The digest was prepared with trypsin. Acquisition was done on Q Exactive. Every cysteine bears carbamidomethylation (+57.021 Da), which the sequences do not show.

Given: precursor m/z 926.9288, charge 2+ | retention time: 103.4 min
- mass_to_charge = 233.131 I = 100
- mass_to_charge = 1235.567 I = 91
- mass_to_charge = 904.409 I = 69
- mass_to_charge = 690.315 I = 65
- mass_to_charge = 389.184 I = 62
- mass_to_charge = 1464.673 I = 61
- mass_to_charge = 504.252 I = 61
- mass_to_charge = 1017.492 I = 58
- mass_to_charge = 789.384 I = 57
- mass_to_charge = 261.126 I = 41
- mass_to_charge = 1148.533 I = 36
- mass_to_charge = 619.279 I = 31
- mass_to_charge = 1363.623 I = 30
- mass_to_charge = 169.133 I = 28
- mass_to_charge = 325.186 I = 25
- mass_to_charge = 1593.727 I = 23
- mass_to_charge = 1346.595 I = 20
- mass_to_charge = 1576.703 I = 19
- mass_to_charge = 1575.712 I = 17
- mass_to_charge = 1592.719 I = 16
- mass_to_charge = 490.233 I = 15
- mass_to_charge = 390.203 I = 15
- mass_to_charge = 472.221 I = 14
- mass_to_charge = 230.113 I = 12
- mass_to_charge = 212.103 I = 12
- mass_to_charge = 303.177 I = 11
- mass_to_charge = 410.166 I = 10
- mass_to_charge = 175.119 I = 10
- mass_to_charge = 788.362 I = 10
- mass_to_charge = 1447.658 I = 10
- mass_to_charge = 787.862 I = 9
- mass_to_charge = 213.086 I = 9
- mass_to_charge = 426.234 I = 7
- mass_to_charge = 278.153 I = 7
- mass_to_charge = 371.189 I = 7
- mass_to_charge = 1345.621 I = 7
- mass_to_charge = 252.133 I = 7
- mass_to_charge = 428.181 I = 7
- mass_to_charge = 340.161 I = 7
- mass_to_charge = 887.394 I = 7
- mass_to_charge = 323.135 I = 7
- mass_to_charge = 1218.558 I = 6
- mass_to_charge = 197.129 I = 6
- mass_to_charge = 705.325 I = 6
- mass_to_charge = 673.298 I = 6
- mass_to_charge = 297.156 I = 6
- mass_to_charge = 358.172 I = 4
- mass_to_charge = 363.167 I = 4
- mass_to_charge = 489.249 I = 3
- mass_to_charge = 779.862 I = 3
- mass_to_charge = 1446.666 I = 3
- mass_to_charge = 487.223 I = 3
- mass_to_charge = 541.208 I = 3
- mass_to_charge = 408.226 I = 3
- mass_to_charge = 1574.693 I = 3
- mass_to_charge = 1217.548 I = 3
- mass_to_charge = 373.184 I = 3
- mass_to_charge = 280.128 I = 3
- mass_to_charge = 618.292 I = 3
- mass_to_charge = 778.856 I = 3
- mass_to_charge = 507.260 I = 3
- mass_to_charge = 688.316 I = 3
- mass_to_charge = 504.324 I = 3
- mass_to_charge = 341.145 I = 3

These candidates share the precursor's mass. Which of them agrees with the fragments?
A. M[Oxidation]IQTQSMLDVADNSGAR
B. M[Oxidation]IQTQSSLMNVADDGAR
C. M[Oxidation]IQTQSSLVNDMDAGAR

Pick A, M[Oxidation]IQTQSMLDVADNSGAR.

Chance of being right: 0.99
Interpreted peaks: y1 175.119, y3 303.177, y5 504.252, y6 619.279, y7 690.315, y8 789.384, y9 904.409, y10 1017.492, y11 1148.533, y12 1235.567, y13 1363.623, y14 1464.673, y15 1592.719, b2 261.126, b3 389.184, b4 490.233, b5 618.292, b6 705.325, y4-NH3 373.184, y5-NH3 487.223, y13-H2O 1345.621, y13-NH3 1346.595, y14-H2O 1446.666, y15-NH3 1575.712, y15-H2O^2+ 787.862, y15-NH3^2+ 788.362, b2-CH4SO 197.129, b3-CH4SO 325.186, b4-CH4SO 426.234, b4-H2O 472.221, b11-NH3 1217.548, a2 233.131, int QT-H2O 212.103, int QT 230.113, int QTQ-H2O 340.161, int QTQ 358.172, y15-NH3 iso1 1576.703, y15 iso1 1593.727